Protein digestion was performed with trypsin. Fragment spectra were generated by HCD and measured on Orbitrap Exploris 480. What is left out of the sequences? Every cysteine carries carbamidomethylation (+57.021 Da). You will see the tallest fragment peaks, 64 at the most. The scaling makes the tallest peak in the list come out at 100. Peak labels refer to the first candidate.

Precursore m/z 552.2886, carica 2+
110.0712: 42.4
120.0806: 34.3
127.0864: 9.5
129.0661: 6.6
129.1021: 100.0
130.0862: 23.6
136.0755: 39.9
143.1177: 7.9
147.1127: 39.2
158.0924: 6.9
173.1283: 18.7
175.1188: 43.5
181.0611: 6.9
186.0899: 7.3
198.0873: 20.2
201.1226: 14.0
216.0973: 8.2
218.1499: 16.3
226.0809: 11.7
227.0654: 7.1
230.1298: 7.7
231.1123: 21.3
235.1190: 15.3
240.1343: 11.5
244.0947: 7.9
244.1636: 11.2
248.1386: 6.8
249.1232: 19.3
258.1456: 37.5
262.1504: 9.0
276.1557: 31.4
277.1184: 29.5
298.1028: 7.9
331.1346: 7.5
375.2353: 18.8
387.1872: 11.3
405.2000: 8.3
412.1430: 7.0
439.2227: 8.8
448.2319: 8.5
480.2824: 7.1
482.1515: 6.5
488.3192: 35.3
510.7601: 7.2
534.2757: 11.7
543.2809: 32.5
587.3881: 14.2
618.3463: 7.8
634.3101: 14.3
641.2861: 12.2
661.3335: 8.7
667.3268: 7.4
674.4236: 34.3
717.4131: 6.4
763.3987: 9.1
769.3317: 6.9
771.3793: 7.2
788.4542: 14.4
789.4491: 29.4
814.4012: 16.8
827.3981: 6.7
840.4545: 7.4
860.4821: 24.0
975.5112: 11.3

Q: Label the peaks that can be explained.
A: 175.1188 (y1), 375.2353 (y3), 488.3192 (y4), 587.3881 (y5), 674.4236 (y6), 789.4491 (y7), 860.4821 (y8), 975.5112 (y9), 244.0947 (b2), 158.0924 (y1-17), 226.0809 (b2-18), 227.0654 (b2-17), 298.1028 (b3-17), 412.1430 (b4-18), 216.0973 (a2), 543.2809 (precursor-18^2)

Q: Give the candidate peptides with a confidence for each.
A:
1) QDADSVITVR: 0.99

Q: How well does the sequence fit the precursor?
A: Using the theoretical m/z of 552.2882, one obtains an error of +0.7 ppm.

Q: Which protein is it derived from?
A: Golgi resident protein GCP60 (Acbd3, Q8BMP6), residues 386 to 395.

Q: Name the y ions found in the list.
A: y1, y3, y4, y5, y6, y7, y8 and y9.